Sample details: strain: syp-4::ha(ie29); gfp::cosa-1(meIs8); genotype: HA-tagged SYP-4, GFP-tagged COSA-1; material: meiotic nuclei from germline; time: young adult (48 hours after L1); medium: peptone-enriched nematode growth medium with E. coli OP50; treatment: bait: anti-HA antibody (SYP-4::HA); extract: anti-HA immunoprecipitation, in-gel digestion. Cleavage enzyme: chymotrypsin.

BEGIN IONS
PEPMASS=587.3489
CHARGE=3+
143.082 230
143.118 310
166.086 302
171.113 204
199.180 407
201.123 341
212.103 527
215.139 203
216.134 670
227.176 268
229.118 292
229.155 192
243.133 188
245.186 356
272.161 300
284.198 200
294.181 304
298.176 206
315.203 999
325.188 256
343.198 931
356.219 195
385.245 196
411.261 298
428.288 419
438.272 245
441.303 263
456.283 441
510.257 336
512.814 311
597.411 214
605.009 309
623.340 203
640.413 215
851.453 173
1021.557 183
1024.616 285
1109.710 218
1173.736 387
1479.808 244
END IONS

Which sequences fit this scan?
AAGAKKIVGIDLIESKF (99%)

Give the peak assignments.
{"510.257": "y4", "512.814": "b11²⁺", "294.181": "y2", "166.086": "y1", "1024.616": "b11", "143.082": "b2", "640.413": "b7", "623.340": "y5", "1021.557": "y9", "851.453": "y7"}

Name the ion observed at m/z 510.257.
What appears at m/z 510.257 is y4, namely the last 4 residues (ESKF), charge 1+.

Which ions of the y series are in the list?
y1, y2, y4, y5, y7 and y9.